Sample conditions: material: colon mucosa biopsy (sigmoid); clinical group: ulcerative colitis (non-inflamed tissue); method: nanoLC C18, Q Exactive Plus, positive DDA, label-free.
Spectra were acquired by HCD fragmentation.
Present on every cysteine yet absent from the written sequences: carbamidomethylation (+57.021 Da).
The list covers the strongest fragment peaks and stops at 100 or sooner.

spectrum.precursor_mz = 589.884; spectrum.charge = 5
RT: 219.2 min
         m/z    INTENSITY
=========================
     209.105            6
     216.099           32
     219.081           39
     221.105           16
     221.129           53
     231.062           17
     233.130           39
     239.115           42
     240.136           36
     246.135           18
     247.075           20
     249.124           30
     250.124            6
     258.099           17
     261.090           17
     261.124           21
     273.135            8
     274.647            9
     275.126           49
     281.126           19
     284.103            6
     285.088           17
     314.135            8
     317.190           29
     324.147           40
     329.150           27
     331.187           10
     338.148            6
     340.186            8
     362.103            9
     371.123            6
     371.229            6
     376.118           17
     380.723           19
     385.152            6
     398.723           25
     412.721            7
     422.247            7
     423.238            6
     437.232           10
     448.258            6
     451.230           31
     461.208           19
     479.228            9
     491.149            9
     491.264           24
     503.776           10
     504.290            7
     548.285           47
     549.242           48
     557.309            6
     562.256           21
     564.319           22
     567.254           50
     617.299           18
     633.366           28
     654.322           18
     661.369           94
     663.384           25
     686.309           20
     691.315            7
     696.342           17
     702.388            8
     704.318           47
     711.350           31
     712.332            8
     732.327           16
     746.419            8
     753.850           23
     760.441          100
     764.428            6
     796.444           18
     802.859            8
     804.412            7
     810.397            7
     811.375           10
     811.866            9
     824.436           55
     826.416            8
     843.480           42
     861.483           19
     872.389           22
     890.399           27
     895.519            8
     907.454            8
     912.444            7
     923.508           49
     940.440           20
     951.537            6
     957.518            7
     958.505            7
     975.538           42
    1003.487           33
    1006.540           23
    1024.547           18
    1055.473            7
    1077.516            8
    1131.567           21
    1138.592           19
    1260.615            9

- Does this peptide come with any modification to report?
  No, there is none to report.

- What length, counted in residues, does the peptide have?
  23 amino acid residues.

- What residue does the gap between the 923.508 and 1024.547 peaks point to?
  gap=101.039; residue=threonine (T); residue mass=101.048

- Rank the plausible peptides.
  1) YPIEHGIITNWDDMEKIWHHTFY - 0.99

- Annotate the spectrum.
  233.130: a2; 261.124: b2; 275.126: y4-H2O 2+; 329.150: y2; 340.186: PIE internal; 362.103: DDM internal; 371.229: EKI internal; 376.118: DME internal; 437.232: IWH internal; 461.208: WHH internal; 491.149: DDME internal; 503.776: b9-H2O 2+; 549.242: y4-H2O; 557.309: EKIW internal; 562.256: WHHT internal; 567.254: y4; 654.322: b11-NH3 2+; 686.309: y5-H2O; 696.342: y10 2+; 704.318: y5; 711.350: b12-H2O 2+; 753.850: y11 2+; 802.859: y12-NH3 2+; 811.375: y12 2+; 872.389: y6-H2O; 890.399: y6; 923.508: b8; 1003.487: y7; 1006.540: b9-H2O; 1024.547: b9; 1131.567: y8; 1138.592: b10; 1260.615: y9